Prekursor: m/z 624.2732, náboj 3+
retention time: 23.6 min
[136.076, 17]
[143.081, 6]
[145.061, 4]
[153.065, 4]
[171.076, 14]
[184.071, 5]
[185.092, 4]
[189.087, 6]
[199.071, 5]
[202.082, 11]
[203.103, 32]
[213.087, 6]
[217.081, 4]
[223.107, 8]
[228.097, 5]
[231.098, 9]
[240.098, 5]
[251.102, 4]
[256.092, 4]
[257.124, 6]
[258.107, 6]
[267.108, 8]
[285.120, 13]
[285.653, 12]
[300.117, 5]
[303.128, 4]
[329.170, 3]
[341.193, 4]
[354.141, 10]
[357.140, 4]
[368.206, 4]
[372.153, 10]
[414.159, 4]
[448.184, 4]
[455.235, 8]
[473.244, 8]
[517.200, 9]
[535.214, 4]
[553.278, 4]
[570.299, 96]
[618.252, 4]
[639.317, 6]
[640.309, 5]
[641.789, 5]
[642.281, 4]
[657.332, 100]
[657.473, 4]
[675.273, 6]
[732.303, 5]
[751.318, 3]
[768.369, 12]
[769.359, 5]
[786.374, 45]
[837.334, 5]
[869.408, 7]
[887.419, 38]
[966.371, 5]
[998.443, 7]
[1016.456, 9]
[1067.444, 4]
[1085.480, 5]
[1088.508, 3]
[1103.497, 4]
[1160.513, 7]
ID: GGSTSYGTGSETESPRNPS, probability 99%
Mods: none
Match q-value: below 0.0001
Organism: Homo sapiens
Neutral mass: 1869.798 Da
Annotation: 136.076 immonium Y, 145.061 internal GS, 171.076 internal ST-18, 184.071 b3-18, 185.092 y2-18, 189.087 internal ST, 199.071 internal SE-18, 202.082 b3, 203.103 y2, 213.087 internal ET-18, 217.081 internal SE, 223.107 internal SY-28, 231.098 internal ET, 251.102 internal SY, 285.120 b4-18, 285.653 y5^2, 300.117 y3-17, 303.128 b4, 329.170 y6^2, 341.193 internal SPR, 368.206 internal PRN, 372.153 b5-18, 455.235 y4-18, 473.244 y4, 535.214 b6-18, 553.278 y5-17, 570.299 y5, 639.317 y6-18, 640.309 y6-17, 657.332 y6, 768.369 y7-18, 786.374 y7, 837.334 b10-18, 869.408 y8-18, 887.419 y8, 966.371 b11-18, 1016.456 y9, 1085.480 y10-18, 1103.497 y10, 1160.513 y11

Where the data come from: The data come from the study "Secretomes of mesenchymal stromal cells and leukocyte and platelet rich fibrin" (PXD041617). The biological source of the sample is Homo sapiens. Experimental condition: material: L-PRF conditioned medium; extract: conditioned medium, 3 kDa ultrafiltration. Enzyme: trypsin. Fragmentation was carried out by HCD, with LTQ Orbitrap Elite as the instrument.